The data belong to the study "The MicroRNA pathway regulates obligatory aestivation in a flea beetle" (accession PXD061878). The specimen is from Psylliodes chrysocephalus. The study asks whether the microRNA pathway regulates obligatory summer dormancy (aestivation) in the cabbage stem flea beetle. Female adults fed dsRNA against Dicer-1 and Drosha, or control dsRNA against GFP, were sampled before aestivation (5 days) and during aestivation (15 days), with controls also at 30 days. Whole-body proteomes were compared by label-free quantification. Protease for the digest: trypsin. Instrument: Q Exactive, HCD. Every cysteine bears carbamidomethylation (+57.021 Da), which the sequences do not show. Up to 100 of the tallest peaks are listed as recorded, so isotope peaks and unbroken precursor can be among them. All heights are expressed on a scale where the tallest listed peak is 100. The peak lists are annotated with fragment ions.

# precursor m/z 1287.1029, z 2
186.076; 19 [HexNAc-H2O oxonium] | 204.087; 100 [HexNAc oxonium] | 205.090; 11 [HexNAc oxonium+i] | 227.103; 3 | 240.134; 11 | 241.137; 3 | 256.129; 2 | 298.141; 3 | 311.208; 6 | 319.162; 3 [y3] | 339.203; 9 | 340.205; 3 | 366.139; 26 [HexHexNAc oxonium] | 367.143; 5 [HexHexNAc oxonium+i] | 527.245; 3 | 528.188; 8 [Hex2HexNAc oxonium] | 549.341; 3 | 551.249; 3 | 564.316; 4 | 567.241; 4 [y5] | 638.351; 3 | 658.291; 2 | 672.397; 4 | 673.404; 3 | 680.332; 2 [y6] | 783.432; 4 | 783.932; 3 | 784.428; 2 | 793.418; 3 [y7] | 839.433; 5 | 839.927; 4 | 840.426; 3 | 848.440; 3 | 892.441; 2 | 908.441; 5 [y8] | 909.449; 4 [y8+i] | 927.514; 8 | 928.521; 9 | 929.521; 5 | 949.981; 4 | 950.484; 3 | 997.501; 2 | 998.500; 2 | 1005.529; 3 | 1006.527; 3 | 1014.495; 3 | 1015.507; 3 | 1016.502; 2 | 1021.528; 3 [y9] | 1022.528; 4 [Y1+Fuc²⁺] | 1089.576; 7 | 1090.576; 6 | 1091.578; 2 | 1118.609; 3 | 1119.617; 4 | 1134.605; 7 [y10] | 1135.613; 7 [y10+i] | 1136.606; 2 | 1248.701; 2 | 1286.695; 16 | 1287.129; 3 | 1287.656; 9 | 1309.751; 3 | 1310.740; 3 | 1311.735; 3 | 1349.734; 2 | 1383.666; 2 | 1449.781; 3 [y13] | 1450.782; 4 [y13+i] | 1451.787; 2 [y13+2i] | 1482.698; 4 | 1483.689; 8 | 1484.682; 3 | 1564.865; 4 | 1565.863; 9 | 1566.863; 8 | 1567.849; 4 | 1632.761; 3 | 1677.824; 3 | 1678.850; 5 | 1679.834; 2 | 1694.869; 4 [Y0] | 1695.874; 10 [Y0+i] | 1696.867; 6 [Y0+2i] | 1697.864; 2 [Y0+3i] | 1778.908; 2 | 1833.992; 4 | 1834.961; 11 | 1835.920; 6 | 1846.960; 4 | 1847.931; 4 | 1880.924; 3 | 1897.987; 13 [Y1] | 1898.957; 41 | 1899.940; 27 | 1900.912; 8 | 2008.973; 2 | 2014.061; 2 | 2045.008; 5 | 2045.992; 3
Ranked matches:
* MN(HexNAc2Hex2Fuc1)TTILLDIITM(ox)GDK isolated at M+2 [probable]
Mods: an N-glycan of composition HexNAc2Hex2Fuc1 on N2 and oxidation on M12
Elemental formula: C106H183N19O49S2
Calculated mass: 2570.1853 Da
Backbone bonds with an ion: 8 of 14
Protein's organism: Psylliodes chrysocephalus